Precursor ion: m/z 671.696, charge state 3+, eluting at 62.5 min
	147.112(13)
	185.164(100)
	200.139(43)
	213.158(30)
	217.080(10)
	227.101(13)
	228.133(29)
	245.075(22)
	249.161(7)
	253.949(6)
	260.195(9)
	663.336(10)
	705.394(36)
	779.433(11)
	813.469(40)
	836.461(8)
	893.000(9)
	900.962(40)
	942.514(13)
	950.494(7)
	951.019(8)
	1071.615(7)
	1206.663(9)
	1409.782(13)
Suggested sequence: IVDEFPELKEPVEDIIK (confidence 90%)
PTMs: none | Molecular formula: C93H149N19O30 | Share of listed intensity explained: 70% | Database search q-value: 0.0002 | Protein's organism: Saccharomyces cerevisiae | Neutral mass: 2012.066 Da | Order not fixed by the main ion series: D3-F5, P6-K9, P11-I15
Explained peaks:
* 185.164 = a2
* 813.469 = y7
* 900.962 = y15++
* 705.394 = y12++
* 213.158 = b2
* 245.075 = int. DE
* 1409.782 = y12
* 942.514 = y8
* 147.112 = y1
* 227.101 = int. PE
* 217.080 = int. DE-CO
* 260.195 = y2
* 950.494 = y16++

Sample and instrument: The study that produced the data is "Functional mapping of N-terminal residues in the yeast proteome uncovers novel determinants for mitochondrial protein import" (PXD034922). Taxonomy: Saccharomyces cerevisiae. Digested with trypsin. Tandem mass spectra were obtained on Q Exactive by means of HCD fragmentation.